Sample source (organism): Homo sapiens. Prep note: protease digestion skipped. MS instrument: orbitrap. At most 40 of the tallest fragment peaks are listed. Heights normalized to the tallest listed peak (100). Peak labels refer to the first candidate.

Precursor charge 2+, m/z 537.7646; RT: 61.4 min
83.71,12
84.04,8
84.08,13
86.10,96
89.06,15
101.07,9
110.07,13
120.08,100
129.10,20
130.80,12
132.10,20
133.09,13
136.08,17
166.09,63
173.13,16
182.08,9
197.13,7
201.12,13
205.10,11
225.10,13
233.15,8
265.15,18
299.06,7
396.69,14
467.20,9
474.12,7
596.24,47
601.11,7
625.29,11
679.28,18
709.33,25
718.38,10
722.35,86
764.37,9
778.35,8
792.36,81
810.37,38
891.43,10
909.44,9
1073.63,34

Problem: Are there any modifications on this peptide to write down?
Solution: No.

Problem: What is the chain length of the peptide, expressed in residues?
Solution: It contains 9 residues.

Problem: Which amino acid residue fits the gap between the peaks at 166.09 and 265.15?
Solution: It works out to 99.06, which fits valine (V) (residue mass 99.07).

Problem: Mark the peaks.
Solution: 166.09 -> y1 | 265.15 -> y2 | 225.10 -> b2 | 467.20 -> b4 | 596.24 -> b5 | 709.33 -> b6 | 810.37 -> b7 | 909.44 -> b8 | 718.38 -> y6-H2O | 792.36 -> b7-H2O | 396.69 -> b7-H2O++ | 891.43 -> b8-H2O | 173.13 -> TV-CO internal | 201.12 -> TV internal | 84.04 -> imm E-H2O | 86.10 -> imm L/I | 101.07 -> imm Q | 110.07 -> imm H | 120.08 -> imm F

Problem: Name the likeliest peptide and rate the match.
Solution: SHNQEITVF [high]

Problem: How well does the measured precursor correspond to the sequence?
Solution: Against the calculated m/z of 537.7644, the error is +0.4 ppm.

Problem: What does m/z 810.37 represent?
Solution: At m/z 810.37 the ion is b7, which denotes the first 7 residues (SHNQEIT), charge 1+.

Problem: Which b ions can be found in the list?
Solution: b2, b4, b5, b6, b7 and b8.